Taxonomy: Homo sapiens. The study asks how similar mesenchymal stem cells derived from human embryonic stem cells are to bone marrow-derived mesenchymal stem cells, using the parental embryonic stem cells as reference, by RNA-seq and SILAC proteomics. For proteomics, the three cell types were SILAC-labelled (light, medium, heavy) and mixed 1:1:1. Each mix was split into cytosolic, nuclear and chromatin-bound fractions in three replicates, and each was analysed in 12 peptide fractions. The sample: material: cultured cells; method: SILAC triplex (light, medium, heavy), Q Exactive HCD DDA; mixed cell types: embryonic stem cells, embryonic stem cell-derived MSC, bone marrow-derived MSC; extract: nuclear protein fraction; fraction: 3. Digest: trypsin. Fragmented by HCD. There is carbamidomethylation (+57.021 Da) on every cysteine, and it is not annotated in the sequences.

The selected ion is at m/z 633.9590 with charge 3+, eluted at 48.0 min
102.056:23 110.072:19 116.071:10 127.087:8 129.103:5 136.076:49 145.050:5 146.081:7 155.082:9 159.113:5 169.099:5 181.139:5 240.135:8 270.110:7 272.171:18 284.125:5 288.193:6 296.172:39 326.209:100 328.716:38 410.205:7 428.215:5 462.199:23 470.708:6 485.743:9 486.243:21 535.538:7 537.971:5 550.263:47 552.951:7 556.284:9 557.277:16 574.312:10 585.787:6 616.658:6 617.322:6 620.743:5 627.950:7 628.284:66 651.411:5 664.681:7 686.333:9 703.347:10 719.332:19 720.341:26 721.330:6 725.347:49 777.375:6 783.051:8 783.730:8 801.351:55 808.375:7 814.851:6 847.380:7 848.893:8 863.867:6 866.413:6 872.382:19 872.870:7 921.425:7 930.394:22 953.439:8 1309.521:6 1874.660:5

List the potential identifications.
RQNGTEDESYEYRPR, firm, 99%

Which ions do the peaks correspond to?
272.171 [y_2] | 296.172 [y_4++] | 485.743 [y_7++] | 550.263 [y_8++] | 872.382 [y_14++] | 557.277 [b_5] | 686.333 [b_6] | 801.351 [b_7] | 930.394 [b_8] | 1309.521 [b_11] | 814.851 [b_13++] | 574.312 [y_4-NH3] | 703.347 [y_5-NH3] | 866.413 [y_6-NH3] | 953.439 [y_7-NH3] | 863.867 [y_14-NH3++] | 627.950 [prec-H2O+++] | 628.284 [prec-NH3+++] | 102.056 [immonium E] | 136.076 [immonium Y]